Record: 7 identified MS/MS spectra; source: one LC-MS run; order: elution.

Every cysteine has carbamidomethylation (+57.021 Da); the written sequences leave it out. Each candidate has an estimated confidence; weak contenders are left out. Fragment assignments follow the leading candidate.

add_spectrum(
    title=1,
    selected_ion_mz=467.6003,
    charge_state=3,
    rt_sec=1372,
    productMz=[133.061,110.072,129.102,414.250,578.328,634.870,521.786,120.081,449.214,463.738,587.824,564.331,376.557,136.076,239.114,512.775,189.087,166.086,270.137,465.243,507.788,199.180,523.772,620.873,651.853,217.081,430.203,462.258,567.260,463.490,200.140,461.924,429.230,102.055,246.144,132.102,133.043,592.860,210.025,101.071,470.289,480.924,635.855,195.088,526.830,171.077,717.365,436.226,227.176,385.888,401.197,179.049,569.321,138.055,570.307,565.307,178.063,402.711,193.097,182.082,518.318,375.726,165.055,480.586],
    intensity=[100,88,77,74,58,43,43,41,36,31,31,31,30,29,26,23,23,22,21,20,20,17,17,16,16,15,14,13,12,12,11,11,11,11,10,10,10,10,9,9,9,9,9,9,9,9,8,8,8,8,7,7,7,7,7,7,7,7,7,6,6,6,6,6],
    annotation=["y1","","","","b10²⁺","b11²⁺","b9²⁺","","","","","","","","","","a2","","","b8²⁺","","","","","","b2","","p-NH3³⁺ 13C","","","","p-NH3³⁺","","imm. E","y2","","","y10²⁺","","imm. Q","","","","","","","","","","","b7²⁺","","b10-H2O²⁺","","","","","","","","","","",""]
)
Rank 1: SEQRKGDKILLN (near certain)

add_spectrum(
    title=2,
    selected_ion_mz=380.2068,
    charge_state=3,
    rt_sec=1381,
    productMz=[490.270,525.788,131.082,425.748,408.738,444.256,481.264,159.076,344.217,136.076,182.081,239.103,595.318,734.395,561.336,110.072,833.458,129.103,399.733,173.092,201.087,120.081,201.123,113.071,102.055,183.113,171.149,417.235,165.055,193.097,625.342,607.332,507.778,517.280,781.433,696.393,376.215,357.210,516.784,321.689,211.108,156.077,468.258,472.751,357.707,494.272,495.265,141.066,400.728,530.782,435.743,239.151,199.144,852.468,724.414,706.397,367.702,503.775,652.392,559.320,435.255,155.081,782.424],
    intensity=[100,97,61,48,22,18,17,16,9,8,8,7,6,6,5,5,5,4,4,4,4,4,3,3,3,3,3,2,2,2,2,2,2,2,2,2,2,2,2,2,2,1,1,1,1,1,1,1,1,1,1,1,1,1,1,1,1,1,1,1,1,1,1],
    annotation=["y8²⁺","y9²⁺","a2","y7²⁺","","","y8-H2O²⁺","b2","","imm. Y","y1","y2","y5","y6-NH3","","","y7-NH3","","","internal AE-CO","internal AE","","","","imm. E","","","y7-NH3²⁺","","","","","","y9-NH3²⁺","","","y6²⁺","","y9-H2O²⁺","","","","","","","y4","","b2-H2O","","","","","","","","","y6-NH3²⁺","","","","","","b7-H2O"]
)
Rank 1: SAEVRTRVGY at M+1 (near certain)

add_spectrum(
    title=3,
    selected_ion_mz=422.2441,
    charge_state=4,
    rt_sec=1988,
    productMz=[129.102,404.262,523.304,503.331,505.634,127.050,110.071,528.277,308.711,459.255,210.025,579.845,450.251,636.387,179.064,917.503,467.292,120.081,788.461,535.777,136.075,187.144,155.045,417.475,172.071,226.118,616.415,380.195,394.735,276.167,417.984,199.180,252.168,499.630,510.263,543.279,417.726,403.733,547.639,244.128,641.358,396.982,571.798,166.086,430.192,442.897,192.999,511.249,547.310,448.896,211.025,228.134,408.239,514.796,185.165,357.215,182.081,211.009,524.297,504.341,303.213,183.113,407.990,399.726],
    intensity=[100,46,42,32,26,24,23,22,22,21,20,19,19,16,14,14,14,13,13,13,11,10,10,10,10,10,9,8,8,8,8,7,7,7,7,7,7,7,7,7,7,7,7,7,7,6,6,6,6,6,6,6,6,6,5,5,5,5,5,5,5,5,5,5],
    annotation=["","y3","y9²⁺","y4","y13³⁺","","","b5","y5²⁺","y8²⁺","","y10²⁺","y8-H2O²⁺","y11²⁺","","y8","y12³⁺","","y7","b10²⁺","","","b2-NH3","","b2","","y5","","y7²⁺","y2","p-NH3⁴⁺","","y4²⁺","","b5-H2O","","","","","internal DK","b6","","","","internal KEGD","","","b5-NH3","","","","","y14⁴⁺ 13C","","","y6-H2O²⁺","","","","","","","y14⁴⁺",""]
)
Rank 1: GNDKLIKEGDIVKRT (near certain)

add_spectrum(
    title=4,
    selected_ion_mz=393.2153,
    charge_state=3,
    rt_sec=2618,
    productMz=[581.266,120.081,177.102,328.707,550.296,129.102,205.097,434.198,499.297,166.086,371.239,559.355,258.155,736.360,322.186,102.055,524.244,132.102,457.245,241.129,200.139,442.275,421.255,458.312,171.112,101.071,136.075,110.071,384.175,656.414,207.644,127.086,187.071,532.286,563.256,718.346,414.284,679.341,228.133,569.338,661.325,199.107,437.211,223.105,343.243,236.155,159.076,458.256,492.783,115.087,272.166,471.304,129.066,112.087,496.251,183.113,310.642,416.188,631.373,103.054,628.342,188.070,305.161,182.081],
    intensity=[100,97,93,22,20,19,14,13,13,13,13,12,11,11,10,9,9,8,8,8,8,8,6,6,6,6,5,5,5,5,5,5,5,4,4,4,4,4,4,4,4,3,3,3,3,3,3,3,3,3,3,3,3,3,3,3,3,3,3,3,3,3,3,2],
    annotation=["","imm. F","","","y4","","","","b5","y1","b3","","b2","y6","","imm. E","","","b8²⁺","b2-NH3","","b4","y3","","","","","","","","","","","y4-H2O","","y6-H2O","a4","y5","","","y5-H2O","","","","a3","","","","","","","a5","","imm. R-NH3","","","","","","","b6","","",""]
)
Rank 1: TRLAGEERVF (near certain)

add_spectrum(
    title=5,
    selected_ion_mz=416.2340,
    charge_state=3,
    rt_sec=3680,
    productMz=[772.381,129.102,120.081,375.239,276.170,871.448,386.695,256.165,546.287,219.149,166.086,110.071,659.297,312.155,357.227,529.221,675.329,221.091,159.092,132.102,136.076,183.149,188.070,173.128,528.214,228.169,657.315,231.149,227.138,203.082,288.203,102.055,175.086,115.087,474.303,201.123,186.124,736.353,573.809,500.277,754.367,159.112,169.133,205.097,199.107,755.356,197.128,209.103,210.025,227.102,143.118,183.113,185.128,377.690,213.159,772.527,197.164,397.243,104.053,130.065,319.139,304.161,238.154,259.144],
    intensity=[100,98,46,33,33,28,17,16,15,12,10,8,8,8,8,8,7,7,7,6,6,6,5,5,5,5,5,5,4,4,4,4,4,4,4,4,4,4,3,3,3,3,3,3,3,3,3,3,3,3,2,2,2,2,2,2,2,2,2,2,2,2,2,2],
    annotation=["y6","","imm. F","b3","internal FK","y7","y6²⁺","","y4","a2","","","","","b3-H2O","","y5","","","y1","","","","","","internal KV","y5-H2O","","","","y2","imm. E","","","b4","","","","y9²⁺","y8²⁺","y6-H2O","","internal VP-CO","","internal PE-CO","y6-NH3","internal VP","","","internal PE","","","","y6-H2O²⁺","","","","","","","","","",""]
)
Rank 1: VFKVPEEERL at M+1 (near certain)

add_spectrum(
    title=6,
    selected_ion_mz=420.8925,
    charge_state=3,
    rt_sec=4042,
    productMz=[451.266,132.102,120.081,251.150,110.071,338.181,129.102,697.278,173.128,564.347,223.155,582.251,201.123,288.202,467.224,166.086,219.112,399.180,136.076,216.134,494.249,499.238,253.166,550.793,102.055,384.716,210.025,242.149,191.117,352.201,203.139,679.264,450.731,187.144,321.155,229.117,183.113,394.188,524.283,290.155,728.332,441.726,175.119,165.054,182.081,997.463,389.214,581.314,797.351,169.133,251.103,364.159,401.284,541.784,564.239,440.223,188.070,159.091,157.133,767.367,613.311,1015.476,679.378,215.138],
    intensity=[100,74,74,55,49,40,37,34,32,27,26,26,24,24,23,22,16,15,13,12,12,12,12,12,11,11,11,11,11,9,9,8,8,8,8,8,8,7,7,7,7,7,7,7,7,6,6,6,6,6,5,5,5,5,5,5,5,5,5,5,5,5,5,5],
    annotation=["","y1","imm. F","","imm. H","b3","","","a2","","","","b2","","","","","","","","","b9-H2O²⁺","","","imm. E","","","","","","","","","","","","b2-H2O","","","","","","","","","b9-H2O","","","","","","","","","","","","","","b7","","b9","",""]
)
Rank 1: TVHGKEDFTLL at M+1 (near certain)

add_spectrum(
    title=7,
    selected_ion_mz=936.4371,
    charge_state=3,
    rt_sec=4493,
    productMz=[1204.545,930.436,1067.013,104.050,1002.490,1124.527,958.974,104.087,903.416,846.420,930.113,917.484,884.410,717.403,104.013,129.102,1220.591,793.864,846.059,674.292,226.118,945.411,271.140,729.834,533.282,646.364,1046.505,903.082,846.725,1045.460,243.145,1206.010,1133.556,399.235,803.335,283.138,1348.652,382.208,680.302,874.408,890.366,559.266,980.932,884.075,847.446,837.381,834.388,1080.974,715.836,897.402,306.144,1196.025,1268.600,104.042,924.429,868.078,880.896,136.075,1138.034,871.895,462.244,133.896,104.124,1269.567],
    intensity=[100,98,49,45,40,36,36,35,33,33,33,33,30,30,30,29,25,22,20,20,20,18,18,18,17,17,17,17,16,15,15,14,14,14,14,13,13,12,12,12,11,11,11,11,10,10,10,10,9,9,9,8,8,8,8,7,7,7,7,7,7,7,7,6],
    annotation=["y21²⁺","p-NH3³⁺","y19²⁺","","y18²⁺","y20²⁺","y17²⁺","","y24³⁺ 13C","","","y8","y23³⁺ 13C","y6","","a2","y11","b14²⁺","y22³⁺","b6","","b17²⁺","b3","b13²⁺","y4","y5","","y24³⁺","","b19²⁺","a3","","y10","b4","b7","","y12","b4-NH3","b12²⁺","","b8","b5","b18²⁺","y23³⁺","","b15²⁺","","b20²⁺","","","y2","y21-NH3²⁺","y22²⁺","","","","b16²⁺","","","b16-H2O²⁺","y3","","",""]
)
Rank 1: VGNKCDESPSREVQSSEAEALARTW at M+1 (near certain)

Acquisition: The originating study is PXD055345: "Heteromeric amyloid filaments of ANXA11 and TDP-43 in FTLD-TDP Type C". Organism(s): Homo sapiens. Sample details: material: prefrontal cortex, sarkosyl-insoluble filament extract; clinical group: FTLD-TDP type C; extract: sarkosyl-insoluble, chymotrypsin digest; fraction: 2. The enzyme used for digestion was chymotrypsin. Recorded with HCD fragmentation (instrument: Q Exactive Plus).